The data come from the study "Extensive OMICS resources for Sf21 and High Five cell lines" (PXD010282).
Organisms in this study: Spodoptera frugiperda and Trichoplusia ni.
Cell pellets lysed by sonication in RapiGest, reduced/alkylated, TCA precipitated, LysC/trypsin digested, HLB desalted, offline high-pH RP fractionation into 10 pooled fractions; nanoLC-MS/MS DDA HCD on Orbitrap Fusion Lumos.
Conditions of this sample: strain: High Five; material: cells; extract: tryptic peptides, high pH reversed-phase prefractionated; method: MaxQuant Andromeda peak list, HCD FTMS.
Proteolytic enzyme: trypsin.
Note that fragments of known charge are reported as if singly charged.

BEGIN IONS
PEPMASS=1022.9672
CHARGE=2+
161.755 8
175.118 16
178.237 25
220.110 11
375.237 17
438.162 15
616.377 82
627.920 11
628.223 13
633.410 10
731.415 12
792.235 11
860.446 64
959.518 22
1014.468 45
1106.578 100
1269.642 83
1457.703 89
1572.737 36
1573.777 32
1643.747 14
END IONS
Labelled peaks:
175.118  y1
375.237  y3
616.377  y6
628.223  b7-NH3
731.415  y7
860.446  y8
959.518  y9
1014.468  prec-NH3++
1106.578  y10
1269.642  y11
1457.703  y13
1572.737  y14
1643.747  y15
Peptide: QGDTADGMYFVEDGAISIR
ID confidence: confident
Precursor error: -0.5 ppm
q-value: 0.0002
Species: Trichoplusia ni